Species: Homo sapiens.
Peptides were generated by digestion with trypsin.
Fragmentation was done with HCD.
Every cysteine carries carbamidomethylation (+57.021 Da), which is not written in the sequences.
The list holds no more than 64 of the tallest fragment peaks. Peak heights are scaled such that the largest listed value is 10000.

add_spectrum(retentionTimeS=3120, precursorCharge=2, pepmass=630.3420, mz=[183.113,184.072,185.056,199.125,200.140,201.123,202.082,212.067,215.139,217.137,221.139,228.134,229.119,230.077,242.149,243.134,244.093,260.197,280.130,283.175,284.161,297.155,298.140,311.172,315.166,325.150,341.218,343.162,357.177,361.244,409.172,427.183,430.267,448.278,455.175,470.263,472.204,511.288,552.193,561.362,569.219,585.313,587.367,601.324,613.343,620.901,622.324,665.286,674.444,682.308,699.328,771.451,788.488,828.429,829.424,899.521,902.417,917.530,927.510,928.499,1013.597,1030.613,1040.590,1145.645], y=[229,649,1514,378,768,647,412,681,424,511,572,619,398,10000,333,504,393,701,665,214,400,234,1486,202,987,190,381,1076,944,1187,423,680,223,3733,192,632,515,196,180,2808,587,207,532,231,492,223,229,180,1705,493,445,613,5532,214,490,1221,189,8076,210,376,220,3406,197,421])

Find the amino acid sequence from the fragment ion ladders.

A neutral mass of 1258.669 Da follows from the precursor at m/z 630.3420 with charge 2+.

The y-ion series, read from the C-terminus, with a start of 19.018 (water plus a proton):
y2 260.197: +241.179 = possibly K + L/I
y3 361.244: +101.047 = T
y4 448.278: +87.034 = S
y5 561.362: +113.084 = L/I
y6 674.444: +113.082 = L/I
y7 788.488: +114.044 = N
y8 917.530: +129.042 = E
y9 1030.613: +113.083 = L/I
y10 1145.645: +115.032 = a gap consistent with D
Interval from the last y ion to the full peptide (MH+): 114.03 = N

Start at 1.007 (a proton) and follow the b series from the N-terminus:
b2 230.077: +229.070 = possibly D + N
b3 343.162: +113.085 = L/I
b4 472.204: +129.042 = E
b6 699.328: +227.124 = possibly A + R, or L/I + N, or Q + V

Together the steps give N[gap 115.032]LENLLST[gap 241.179], with each open stretch written as its mass. I and L are not distinguished.

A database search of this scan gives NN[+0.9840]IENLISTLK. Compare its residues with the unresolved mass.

Gap 115.032 -> N[+0.9840] (115.027)
Gap 241.179 -> LK (241.179)
Peptide mass: 1258.677 Da (calculated).

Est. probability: 85%
Competing matches: N[+0.9840]NIENLISTLK (prob. 5%)
Peak annotations (best match): {"183.113": "internal IS-H2O", "200.140": "internal NL-CO", "201.123": "internal IS", "202.082": "a2", "212.067": "b2-H2O", "215.139": "internal TL", "228.134": "internal NL", "229.119": "internal N[+0.9840]I", "230.077": "b2", "243.134": "internal IE", "244.093": "internal EN", "260.197": "y2", "315.166": "a3", "325.150": "b3-H2O", "341.218": "internal NLI", "343.162": "b3", "357.177": "internal IEN", "361.244": "y3", "430.267": "y4-H2O", "448.278": "y4", "455.175": "b4-NH3", "470.263": "internal IENL", "472.204": "b4", "561.362": "y5", "569.219": "b5-NH3", "674.444": "y6", "682.308": "b6-NH3", "699.328": "b6", "788.488": "y7", "899.521": "y8-H2O", "917.530": "y8", "1013.597": "y9-NH3", "1030.613": "y9", "1145.645": "y10"}